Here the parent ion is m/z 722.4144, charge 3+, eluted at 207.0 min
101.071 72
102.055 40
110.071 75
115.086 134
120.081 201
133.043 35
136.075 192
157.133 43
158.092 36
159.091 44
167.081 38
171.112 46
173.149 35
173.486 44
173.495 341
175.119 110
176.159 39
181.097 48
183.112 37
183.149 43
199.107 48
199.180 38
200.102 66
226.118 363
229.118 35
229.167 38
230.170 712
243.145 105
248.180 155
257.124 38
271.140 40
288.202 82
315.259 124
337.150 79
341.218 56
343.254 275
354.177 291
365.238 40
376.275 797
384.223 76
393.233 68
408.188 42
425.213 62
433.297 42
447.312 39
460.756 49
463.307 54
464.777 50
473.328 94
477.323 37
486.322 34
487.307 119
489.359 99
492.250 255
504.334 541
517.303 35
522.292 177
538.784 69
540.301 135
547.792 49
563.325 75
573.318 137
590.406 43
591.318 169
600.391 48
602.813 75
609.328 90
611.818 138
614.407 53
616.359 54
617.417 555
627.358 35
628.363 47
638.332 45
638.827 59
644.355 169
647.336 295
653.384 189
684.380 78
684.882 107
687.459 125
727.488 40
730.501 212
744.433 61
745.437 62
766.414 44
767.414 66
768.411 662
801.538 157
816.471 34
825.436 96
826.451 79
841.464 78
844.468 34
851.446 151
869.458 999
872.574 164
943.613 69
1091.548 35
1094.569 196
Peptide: (tmt)-YFLDTPQQAAAILQK(tmt)
Conf.: secure
Modified residues: a TMT 6/10/11-plex tag on the N-terminus and a TMT 6/10/11-plex tag on K15; Theoretical neutral mass: 2164.2298 Da; Mass error: -3.9 ppm; Explained intensity: 59%; Neutral mass: 2164.221 Da; Order not fixed by the main ion series: P6-Q7
Fragment ions: 376.275 (y1 +K(tmt)), 504.334 (y2 +Q), 617.417 (y3 +L), 730.501 (y4 +I), 801.538 (y5 +A), 872.574 (y6 +A), 943.613 (y7 +A), 393.233 (b1 +(tmt)-Y), 540.301 (b2 +F), 653.384 (b3 +L), 768.411 (b4 +D), 869.458 (b5 +T), 1094.569 (b7 +PQ), 486.322 (y2-18), 487.307 (y2-17), 600.391 (y3-17), 522.292 (b2-18), 851.446 (b5-18), 365.238 (a1), 841.464 (a5), 171.112 (internal TP-28), 181.097 (internal TP-18), 199.107 (internal TP), 200.102 (internal QA), 226.118 (internal PQ), 229.118 (internal LD), 257.124 (internal QQ), 271.140 (internal QAA), 354.177 (internal PQQ), 425.213 (internal PQQA), 101.071 (Imm-Q), 120.081 (Imm-F), 136.075 (Imm-Y), 230.170 (cleaved tag)

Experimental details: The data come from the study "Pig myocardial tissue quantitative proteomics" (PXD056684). The specimen is from Sus scrofa domesticus. Protease: trypsin. MS instrument: Orbitrap Fusion | fragmentation: HCD.